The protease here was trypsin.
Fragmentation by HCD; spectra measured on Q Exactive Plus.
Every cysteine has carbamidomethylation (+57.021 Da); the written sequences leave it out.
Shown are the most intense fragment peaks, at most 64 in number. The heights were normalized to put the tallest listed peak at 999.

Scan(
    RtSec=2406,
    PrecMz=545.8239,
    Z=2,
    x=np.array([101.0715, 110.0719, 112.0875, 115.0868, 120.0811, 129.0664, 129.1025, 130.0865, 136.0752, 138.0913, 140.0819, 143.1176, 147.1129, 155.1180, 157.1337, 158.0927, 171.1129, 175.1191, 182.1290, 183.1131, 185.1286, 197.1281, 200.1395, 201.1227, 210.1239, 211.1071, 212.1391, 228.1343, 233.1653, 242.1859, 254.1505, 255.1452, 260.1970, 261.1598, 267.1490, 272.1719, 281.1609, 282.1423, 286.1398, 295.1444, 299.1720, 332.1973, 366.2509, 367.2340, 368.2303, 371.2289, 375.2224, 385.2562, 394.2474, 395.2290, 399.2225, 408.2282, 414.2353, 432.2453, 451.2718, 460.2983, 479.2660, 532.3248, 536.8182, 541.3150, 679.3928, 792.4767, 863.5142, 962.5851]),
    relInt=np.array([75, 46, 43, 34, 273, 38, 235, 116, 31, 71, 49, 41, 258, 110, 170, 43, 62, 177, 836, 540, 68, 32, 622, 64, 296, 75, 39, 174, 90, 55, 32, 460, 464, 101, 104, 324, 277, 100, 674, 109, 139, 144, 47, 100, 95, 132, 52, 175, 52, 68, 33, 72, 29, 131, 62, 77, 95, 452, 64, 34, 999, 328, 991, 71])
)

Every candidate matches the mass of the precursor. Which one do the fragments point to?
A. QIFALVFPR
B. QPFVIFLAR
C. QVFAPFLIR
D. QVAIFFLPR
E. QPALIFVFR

Best fit: D

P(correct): 95%
Annotated peaks:
101.0715: a1
112.0875: imm. R-NH3
120.0811: imm. F
143.1176: int(VA-CO)
157.1337: int(AI-CO)
158.0927: y1-NH3
171.1129: int(VA)
175.1191: y1
185.1286: int(AI)
200.1395: a2
210.1239: b2-H2O
211.1071: b2-NH3
228.1343: b2
233.1653: int(IF-CO)
255.1452: y2-NH3
261.1598: int(IF)
267.1490: int(FF-CO)
272.1719: y2
281.1609: b3-H2O
282.1423: b3-NH3
295.1444: int(FF)
299.1720: b3
332.1973: int(AIF)
368.2303: y3-NH3
385.2562: y3
394.2474: b4-H2O
395.2290: b4-NH3
408.2282: int(IFF)
479.2660: int(AIFF)
532.3248: y4
536.8182: p-H2O(2+)
541.3150: b5-H2O
679.3928: y5
792.4767: y6
863.5142: y7
962.5851: y8